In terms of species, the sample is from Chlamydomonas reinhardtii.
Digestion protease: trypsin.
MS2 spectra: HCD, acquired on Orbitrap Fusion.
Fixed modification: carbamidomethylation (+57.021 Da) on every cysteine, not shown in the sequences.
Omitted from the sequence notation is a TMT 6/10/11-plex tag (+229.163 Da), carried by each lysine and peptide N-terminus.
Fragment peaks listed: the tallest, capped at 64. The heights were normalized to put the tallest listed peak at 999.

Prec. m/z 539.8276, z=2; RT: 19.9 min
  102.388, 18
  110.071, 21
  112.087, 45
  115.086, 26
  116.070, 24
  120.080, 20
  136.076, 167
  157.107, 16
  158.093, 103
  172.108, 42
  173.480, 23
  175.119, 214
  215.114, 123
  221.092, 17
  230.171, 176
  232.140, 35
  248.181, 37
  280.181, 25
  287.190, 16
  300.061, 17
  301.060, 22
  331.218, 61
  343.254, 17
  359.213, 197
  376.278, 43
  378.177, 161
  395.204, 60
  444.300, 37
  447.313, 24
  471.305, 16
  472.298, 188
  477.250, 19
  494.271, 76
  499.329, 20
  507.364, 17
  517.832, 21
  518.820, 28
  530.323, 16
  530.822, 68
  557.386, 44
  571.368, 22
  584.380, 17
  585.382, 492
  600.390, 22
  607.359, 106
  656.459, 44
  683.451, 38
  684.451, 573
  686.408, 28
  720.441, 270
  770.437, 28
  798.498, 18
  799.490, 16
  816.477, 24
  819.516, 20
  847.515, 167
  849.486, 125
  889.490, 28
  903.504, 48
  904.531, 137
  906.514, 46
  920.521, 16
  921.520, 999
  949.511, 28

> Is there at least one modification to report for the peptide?
Nope.

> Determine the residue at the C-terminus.
Arginine (R).

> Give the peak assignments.
y1	175.119
y2	232.140
y3	395.204
y4	494.271
y5	607.359
y6	720.441
b1	359.213
b2	472.298
b3	585.382
b4	684.451
b5	847.515
b6	904.531
y1-H2O	157.107
y1-NH3	158.093
y2-NH3	215.114
y3-NH3	378.177
y4-NH3	477.250
a1	331.218
a2	444.300
a3	557.386
a4	656.459
a5	819.516
prec-H2O²⁺	530.822
YG internal	221.092
imm. R-NH3	112.087
imm. Y	136.076
whole tag	230.171

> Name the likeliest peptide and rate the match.
ELLVYGR (high)

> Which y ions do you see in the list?
y1, y2, y3, y4, y5 and y6.

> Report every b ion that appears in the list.
b1, b2, b3, b4, b5 and b6.

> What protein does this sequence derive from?
magnesium chelatase (CHLRE_07g325500v5, A8I7P5), residues 621 to 627; the same sequence is also encoded elsewhere (other genes: 2).

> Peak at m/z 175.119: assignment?
Ion y1 is the peak at m/z 175.119: the last residue (R), charge 1+.